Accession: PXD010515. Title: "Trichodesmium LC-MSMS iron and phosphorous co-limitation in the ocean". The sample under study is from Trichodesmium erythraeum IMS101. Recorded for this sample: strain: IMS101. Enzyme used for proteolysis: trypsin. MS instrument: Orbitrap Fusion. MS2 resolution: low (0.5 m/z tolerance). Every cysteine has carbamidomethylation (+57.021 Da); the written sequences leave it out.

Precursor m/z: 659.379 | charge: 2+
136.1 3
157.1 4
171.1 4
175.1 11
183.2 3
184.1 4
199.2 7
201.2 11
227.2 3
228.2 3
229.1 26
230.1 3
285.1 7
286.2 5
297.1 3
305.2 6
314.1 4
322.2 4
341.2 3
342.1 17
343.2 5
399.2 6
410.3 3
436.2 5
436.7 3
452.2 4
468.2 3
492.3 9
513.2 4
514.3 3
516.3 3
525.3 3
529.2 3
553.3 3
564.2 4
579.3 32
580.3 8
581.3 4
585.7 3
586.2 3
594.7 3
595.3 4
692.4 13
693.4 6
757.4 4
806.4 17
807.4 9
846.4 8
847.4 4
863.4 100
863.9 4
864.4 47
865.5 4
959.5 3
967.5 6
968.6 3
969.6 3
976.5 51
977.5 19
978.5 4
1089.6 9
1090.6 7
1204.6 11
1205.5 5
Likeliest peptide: IDILGNLSGIFR
Probability: 99%
PTMs: none | Calculated mass: 1316.7452 Da | Matched intensity: 67% | Bonds covered: 10 of 11 | Organism: Trichodesmium erythraeum | Order taken from the database: G9-I10
Annotated peaks: 175.1 -> y1, 322.2 -> y2, 492.3 -> y4, 579.3 -> y5, 692.4 -> y6, 806.4 -> y7, 863.4 -> y8, 976.5 -> y9, 1089.6 -> y10, 1204.6 -> y11, 229.1 -> b2, 342.1 -> b3, 157.1 -> y1-H2O, 305.2 -> y2-NH3, 846.4 -> y8-NH3, 959.5 -> y9-NH3, 201.2 -> a2, 314.1 -> a3, 580.3 -> y5 isotope, 693.4 -> y6 isotope, 807.4 -> y7 isotope, 847.4 -> y8-NH3 isotope, 977.5 -> y9 isotope, 1090.6 -> y10 isotope, 1205.5 -> y11 isotope